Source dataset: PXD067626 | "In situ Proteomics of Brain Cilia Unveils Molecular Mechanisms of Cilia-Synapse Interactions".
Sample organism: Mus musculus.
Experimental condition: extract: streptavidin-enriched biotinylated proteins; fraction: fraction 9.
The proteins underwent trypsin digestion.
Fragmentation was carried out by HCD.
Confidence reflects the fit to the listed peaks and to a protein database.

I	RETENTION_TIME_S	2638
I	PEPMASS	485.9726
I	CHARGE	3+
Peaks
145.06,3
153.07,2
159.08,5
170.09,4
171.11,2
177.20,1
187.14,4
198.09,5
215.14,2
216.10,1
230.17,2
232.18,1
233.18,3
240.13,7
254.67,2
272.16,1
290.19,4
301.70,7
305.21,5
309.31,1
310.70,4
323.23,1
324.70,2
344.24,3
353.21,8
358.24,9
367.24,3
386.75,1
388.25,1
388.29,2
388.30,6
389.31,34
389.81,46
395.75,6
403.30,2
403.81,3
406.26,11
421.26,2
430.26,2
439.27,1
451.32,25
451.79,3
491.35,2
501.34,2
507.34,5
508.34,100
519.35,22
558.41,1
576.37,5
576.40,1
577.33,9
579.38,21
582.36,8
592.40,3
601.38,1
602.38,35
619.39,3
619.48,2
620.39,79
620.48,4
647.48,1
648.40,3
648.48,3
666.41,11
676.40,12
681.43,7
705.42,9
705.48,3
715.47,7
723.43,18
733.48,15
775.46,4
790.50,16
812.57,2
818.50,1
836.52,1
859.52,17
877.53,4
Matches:
1) [+304.2071]-TLTIGSAGK[+304.2071]: 0.50
2) [+304.2071]-TITIGSAGK[+304.2071]: 0.50
Mass alone cannot separate the I and L versions.
Measured neutral mass: 1454.896 Da
Identified fragments, assuming the first:
451.32  y1
508.34  y2
254.67  y2 2+
579.38  y3
290.19  y3 2+
666.41  y4
723.43  y5
836.52  y6
406.26  b1
519.35  b2
620.39  b3
733.48  b4
790.50  b5
877.53  b6
648.40  y4-H2O
324.70  y4-H2O 2+
705.42  y5-H2O
353.21  y5-H2O 2+
818.50  y6-H2O
501.34  b2-H2O
602.38  b3-H2O
715.47  b4-H2O
859.52  b6-H2O
491.35  a2
592.40  a3
705.48  a4
145.06  internal-GS
159.08  internal-SA
171.11  internal-IG
187.14  internal-LT-CO
198.09  internal-GSA-H2O
215.14  internal-LT
216.10  internal-GSA
272.16  internal-TIG
305.21  cleaved tag